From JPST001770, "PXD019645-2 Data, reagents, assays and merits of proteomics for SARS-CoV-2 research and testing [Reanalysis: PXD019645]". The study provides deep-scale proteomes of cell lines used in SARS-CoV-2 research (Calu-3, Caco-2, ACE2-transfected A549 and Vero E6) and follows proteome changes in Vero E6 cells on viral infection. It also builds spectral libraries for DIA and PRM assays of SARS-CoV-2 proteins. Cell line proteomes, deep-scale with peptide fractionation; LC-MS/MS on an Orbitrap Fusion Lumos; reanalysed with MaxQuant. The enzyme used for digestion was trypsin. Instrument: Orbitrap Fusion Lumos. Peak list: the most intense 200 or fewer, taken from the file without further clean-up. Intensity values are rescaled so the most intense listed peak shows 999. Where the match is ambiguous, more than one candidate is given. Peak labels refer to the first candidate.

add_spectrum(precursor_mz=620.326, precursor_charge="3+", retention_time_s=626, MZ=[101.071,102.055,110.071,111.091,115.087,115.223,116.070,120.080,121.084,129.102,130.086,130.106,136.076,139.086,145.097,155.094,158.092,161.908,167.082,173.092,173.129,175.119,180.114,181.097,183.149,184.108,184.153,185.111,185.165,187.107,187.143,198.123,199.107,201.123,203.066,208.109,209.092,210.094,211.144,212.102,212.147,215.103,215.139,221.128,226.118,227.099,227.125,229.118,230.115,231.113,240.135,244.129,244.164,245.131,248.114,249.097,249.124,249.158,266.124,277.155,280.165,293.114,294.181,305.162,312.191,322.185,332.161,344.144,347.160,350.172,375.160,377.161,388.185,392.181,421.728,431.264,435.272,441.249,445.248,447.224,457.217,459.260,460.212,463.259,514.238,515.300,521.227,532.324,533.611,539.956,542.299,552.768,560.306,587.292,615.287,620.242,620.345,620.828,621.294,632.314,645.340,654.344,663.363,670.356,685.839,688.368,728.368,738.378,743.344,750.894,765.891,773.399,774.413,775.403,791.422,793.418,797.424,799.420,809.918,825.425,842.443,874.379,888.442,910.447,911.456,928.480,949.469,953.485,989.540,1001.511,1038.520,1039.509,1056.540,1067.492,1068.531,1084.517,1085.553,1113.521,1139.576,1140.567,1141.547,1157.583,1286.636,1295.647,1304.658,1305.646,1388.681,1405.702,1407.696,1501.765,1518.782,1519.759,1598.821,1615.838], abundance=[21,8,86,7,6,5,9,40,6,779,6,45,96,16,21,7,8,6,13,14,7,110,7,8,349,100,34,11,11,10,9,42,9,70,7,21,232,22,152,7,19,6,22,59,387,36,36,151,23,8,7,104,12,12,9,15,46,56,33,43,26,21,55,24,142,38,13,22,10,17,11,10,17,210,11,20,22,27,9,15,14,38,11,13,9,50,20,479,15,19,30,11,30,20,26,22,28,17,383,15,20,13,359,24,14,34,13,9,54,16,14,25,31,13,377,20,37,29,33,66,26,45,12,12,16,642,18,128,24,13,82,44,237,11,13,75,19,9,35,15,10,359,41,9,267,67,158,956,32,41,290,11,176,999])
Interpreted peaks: 101.071 = imm. Q, 110.071 = imm. H, 120.080 = imm. F, 121.084 = imm. F iso1, 158.092 = y1-NH3+, 175.119 = y1+, 183.149 = PI-CO internal, 184.153 = PI-CO internal iso1, 187.143 = IT-CO internal, 211.144 = PI internal, 212.102 = TQ-H2O internal, 212.147 = PI internal iso1, 215.139 = IT internal, 221.128 = TF-CO internal, 226.118 = b2-H2O+, 230.115 = TQ internal, 231.113 = TF-H2O internal, 244.129 = b2+, 245.131 = b2+ iso1, 249.124 = TF internal, 266.124 = QH internal, 294.181 = PIT-H2O internal, 305.162 = y2-NH3+, 312.191 = PIT internal, 322.185 = y2+, 332.161 = TFT-H2O internal, 350.172 = TFT internal, 435.272 = y3+, 459.260 = PITF internal, 514.238 = FTQH internal, 515.300 = y4-NH3+, 532.324 = y4+, 560.306 = PITFT internal, 663.363 = y5+, 688.368 = PITFTQ internal, 750.894 = y12-H2O++, 791.422 = y6+, 799.420 = y13-H2O++, 911.456 = y7-NH3+, 928.480 = y7+, 1039.509 = y8-NH3+, 1056.540 = y8+, 1139.576 = y9-H2O+, 1157.583 = y9+, 1286.636 = y10-H2O+, 1304.658 = y10+, 1388.681 = y11-NH3+, 1405.702 = y11+, 1501.765 = y12-NH3+, 1518.782 = y12+, 1519.759 = b13-H2O+, 1598.821 = y13-NH3+, 1615.838 = y13+
Proposed sequence: DKPITFTQHQMPLFR
Posterior probability: 0.98
Also possible: -
Modifications: none
Formula: C85H131N23O22S
Theoretical neutral mass: 1857.9560 Da
Share of listed intensity explained: 65%
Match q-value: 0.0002
Residues whose order the peaks leave open: D1-K2